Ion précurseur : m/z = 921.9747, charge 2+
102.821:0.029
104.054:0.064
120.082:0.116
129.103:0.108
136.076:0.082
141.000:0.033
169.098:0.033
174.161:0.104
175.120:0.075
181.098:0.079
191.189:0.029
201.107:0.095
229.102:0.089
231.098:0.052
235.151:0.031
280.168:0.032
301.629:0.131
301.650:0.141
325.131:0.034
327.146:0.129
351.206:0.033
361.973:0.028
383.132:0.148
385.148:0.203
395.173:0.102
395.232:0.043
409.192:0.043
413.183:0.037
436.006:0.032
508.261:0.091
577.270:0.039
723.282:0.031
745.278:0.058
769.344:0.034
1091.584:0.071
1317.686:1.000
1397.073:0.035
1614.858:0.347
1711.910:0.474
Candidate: MPPTVPESVNQLFLDR
ID confidence: 0.90
Mods: none; Elemental formula: C82H131N21O25S; Mass error: +0.2 ppm; Explained intensity: 58%; Bonds covered: 5 of 15; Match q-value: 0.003; Protein: LRRNT domain-containing protein (prelp.S, A0A974HVP4); Protein positions: 227-242; Order not fixed by the main ion series: P3-V5, P6-E7, S8-D15
Peak identities:
ion	m/z
y11	1317.69
y15	1711.91
y14	1614.86
F immonium	120.08
a2	201.11
b5-H2O	508.26
b2	229.10
y1	175.12
y9	1091.58
M immonium	104.05
b4-H2O	409.19
internal PPTV	395.23

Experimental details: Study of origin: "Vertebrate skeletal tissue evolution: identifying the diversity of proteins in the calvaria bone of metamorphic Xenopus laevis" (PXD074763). The biological material was derived from Xenopus laevis. The proteins had been digested by trypsin. Instrument | Q Exactive HF-X. Peaks come from MaxQuant's processed lists, in which most multiply charged fragments are given as 1+.